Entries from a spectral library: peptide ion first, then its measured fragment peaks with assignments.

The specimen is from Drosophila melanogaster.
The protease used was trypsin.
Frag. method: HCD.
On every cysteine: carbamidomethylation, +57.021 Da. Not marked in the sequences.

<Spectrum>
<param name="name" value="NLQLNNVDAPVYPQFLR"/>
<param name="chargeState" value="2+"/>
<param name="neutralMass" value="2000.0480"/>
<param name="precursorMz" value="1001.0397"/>
<mz>101.072 104.054 120.082 129.103 175.120 183.114 200.140 214.156 228.136 242.151 303.400 338.184 339.168 342.178 356.194 435.275 453.212 469.279 552.279 566.296 583.321 643.360 660.386 663.314 675.362 675.434 680.338 697.365 762.380 779.412 796.435 823.450 1019.572 1090.609 1205.636 1215.618 1304.706 1418.749 1532.795 1645.876</mz>
<height>258 49 65 59 112 51 220 51 162 151 475 49 109 43 557 42 45 137 58 53 67 47 903 55 59 67 109 63 53 116 66 296 999 654 799 52 241 181 263 112</height>
<label>"imm. Q" "" "imm. F" "" "y1" "" "a2" "internal-LQ-CO" "b2" "internal-LQ" "" "b3-H2O" "b3-NH3" "internal-LNN" "b3" "y3" "" "b4" "" "b5-NH3" "b5" "y5-NH3" "y5" "" "" "" "b6-NH3" "b6" "" "b7-NH3" "b7" "y6" "y8" "y9" "y10" "" "y11" "y12" "y13" "y14"</label>
</Spectrum>
Confidence: 99%

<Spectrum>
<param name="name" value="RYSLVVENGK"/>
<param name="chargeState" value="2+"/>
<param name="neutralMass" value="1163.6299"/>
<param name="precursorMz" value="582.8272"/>
<mz>102.056 120.082 129.103 130.087 136.076 147.114 175.120 185.166 204.135 210.080 216.099 231.113 235.145 249.124 259.109 277.120 301.152 303.391 318.179 342.146 358.164 360.157 387.201 574.312 598.333 618.270 619.359 655.355 690.435 715.323 718.427 726.358 743.388 745.395 749.414 786.357 819.474 847.468 887.410 952.453</mz>
<height>109 117 332 109 311 199 307 183 176 157 78 90 110 280 115 111 88 136 173 198 109 218 101 135 275 94 196 269 118 999 231 122 173 89 200 138 80 268 247 137</height>
<label>"imm. E" "" "y1-H2O" "y1-NH3" "imm. Y" "y1" "" "" "y2" "" "" "" "" "" "" "" "y3-NH3" "" "y3" "" "" "" "" "precursor-NH3^2" "" "" "b5" "" "a6" "" "b6" "" "" "" "" "" "a7" "b7" "" ""</label>
</Spectrum>
Confidence: 99%

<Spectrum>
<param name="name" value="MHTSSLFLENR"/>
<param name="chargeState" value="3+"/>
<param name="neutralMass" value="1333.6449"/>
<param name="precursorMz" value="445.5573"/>
<mz>101.072 102.056 103.055 110.072 120.082 129.103 130.087 136.077 143.119 147.114 171.114 173.129 175.120 197.129 201.125 221.130 233.166 235.120 260.198 269.108 272.137 289.163 303.404 400.197 401.181 403.163 418.206 494.311 508.200 526.210 528.299 531.291 544.220 639.296 643.327 657.307 674.088 678.360 744.376 804.375</mz>
<height>54 47 47 115 999 160 80 68 44 127 42 42 125 45 74 44 120 74 82 160 88 171 305 56 55 42 357 141 41 95 57 372 56 138 70 76 88 187 75 45</height>
<label>"" "imm. E" "" "imm. H" "imm. F" "" "" "" "" "" "" "internal-SL-CO" "y1" "" "internal-SL" "" "" "" "" "b2" "y2-NH3" "y2" "" "y3-H2O" "y3-NH3" "" "y3" "" "" "b5-H2O" "" "y4" "b5" "b6-H2O" "" "b6" "" "y5" "" "b7"</label>
</Spectrum>
Confidence: 99%

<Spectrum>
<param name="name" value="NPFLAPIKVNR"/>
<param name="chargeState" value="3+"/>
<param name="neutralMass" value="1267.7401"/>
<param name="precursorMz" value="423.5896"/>
<mz>102.056 110.072 120.082 129.103 130.087 136.076 143.119 147.113 157.134 159.093 171.114 173.129 175.120 182.082 183.150 185.129 197.129 215.140 227.104 233.166 234.146 255.114 261.160 283.109 303.401 325.120 363.736 388.232 399.255 400.233 509.241 516.327 594.375 629.413 645.372 663.316 673.490 682.326 726.465 734.356</mz>
<height>166 162 520 829 224 999 414 508 313 145 175 300 305 220 163 177 166 199 162 156 194 354 185 202 918 156 258 420 205 144 187 487 184 150 217 187 177 274 351 190</height>
<label>"" "" "imm. F" "" "" "" "" "" "" "" "" "" "y1" "" "" "" "" "" "" "" "" "" "" "" "" "" "y6^2" "y3" "y7^2" "" "" "y4" "" "y5" "" "" "" "" "y6" ""</label>
</Spectrum>
Confidence: 99%